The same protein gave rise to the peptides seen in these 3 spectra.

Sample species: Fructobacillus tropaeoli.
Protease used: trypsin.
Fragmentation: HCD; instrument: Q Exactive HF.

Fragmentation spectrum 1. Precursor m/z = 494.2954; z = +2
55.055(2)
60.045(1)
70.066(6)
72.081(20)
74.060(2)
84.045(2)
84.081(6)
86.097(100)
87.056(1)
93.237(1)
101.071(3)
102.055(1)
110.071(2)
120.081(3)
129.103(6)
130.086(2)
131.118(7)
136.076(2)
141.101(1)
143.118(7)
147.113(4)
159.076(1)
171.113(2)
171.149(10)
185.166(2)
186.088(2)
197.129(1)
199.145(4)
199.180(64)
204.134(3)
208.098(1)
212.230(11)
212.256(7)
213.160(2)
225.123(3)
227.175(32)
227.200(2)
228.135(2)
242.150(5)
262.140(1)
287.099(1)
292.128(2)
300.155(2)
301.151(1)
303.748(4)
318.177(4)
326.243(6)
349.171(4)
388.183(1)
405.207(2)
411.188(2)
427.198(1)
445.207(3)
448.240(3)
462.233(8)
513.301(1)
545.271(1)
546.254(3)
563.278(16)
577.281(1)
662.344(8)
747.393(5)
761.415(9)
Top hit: LIVVTGSNGK
Reliability: firm, 99%
Matched peaks: 60.045 immonium S, 72.081 immonium V, 74.060 immonium T, 84.081 immonium K-NH3, 86.097 immonium L/I, 87.056 immonium N, 129.103 y1-H2O, 130.086 y1-NH3, 147.113 y1, 159.076 int(TG), 171.149 int(VV-CO), 185.166 int(IV-CO), 199.145 int(VV), 199.180 a2, 204.134 y2, 213.160 int(IV), 227.175 b2, 301.151 y3-NH3, 318.177 y3, 326.243 b3, 388.183 y4-NH3, 405.207 y4, 445.207 y5-NH3, 462.233 y5, 545.271 y6-H2O, 546.254 y6-NH3, 563.278 y6, 662.344 y7, 761.415 y8
Another precursor seems to contribute: LQGIEVSDK, 2+, precursor 494.77. Ions: 242.150 b2, 262.140 y2, 349.171 y3, 448.240 y4, 577.281 y5, 747.393 y7

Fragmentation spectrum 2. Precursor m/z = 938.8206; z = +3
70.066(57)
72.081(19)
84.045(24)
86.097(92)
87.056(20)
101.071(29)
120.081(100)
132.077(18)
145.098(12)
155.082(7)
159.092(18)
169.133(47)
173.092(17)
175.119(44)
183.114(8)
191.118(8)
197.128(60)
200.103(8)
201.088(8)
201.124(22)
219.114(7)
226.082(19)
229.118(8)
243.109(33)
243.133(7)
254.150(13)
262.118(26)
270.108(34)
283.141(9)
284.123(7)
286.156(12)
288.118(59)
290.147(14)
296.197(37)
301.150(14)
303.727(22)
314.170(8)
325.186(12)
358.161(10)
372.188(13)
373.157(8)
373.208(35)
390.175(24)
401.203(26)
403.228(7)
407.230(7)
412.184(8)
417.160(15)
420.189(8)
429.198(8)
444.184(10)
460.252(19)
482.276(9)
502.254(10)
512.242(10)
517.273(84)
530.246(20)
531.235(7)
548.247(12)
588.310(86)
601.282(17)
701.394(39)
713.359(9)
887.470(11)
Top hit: ATDIEATQAALSAFNQPVVWLAGGLDR
Reliability: firm, 99%
Matched peaks: 70.066 immonium P, 72.081 immonium V, 84.045 immonium E-H2O, 86.097 immonium L/I, 87.056 immonium N, 101.071 immonium Q, 120.081 immonium F, 145.098 a2, 155.082 b2-H2O, 159.092 immonium W, 169.133 int(PV-CO), 173.092 b2, 175.119 y1, 183.114 int(LS-H2O), 191.118 int(AF-CO), 197.128 int(PV), 200.103 int(QA), 201.088 int(EA), 201.124 int(LS), 219.114 int(AF), 229.118 int(DI), 243.109 int(NQ), 243.133 int(IE), 262.118 int(FN), 270.108 b3-H2O, 283.141 int(ATQ-H2O), 286.156 int(VW), 288.118 b3, 290.147 y2, 296.197 int(PVV), 301.150 int(ATQ), 314.170 int(IEA), 325.186 int(QPV), 358.161 int(DIE), 372.188 int(ATQA), 373.208 a4, 390.175 int(FNQ), 401.203 b4, 403.228 y3, 420.189 int(SAFN), 429.198 int(DIEA), 460.252 y4, 482.276 int(PVVW), 502.254 a5, 517.273 y5, 530.246 b5, 588.310 y6, 601.282 b6, 701.394 y7, 887.470 y8

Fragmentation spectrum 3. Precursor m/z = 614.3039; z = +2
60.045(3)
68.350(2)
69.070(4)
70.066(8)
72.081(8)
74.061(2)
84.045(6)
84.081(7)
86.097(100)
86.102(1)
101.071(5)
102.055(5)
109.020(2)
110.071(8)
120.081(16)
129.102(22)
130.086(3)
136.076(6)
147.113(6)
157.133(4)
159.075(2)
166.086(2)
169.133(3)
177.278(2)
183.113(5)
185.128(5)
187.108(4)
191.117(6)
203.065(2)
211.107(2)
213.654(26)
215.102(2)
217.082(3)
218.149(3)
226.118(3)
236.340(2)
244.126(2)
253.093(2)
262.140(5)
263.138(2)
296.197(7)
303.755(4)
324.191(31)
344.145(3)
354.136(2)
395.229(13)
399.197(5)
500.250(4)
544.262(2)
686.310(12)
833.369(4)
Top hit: [Gln->pyro-Glu]-QVIAFGETHDK
Reliability: firm, 99%
Matched peaks: 72.081 immonium V, 74.061 immonium T, 84.045 a1, 84.081 immonium K-NH3, 86.097 immonium L/I, 101.071 immonium Q, 102.055 immonium E, 110.071 immonium H, 120.081 immonium F, 129.102 y1-H2O, 130.086 y1-NH3, 147.113 y1, 157.133 int(IA-CO), 183.113 a2, 185.128 int(IA), 211.107 b2, 244.126 y2-H2O, 253.093 int(HD), 262.140 y2, 296.197 a3, 324.191 b3, 395.229 b4, 399.197 y3, 500.250 y4, 686.310 y6, 833.369 y7

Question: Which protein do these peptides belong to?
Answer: UDP-N-acetylmuramoylalanine--D-glutamate ligase (murD, A0ABM9MP43).

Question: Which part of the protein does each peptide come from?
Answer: LIVVTGSNGK (112-121), ATDIEATQAALSAFNQPVVWLAGGLDR (331-357), QVIAFGETHDK (373-383).

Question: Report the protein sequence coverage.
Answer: 48 out of 451 residues (11%).